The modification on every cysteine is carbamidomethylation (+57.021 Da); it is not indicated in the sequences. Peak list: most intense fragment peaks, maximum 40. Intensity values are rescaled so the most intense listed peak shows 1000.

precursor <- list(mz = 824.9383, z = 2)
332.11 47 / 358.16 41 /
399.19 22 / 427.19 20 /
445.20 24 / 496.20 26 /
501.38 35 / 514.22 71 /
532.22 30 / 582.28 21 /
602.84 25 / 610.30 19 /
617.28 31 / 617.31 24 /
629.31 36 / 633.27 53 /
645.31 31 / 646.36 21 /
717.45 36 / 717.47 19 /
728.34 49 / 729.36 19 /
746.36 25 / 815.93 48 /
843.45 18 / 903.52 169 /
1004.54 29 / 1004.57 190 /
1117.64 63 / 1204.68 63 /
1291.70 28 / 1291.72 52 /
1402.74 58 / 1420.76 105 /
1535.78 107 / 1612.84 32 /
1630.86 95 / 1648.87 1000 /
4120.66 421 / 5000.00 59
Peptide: IDESSLTGETDLIKK - toss-up, 50% or IDESSITGETDLIKK - toss-up, 50%
Explained peaks under the best match:
m/z 501.38: y4
m/z 717.45: y6
m/z 903.52: y8
m/z 1004.57: y9
m/z 1117.64: y10
m/z 1204.68: y11
m/z 602.84: y11^2+
m/z 1291.70: y12
m/z 646.36: y12^2+
m/z 1420.76: y13
m/z 1535.78: y14
m/z 358.16: b3
m/z 445.20: b4
m/z 532.22: b5
m/z 645.31: b6
m/z 746.36: b7
m/z 1402.74: y13-H2O
m/z 427.19: b4-H2O
m/z 514.22: b5-H2O
m/z 728.34: b7-H2O
m/z 617.31: a6
m/z 815.93: precursor-H2O^2+
m/z 1648.87: precursor
m/z 332.11: int. DES

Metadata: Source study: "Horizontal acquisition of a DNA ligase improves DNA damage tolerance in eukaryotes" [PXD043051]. The sample analysed here came from Adineta vaga. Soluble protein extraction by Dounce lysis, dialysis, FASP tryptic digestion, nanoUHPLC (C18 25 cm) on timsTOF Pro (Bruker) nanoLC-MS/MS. Proteins were subjected to digestion with trypsin. The peptides were measured on timsTOF Pro.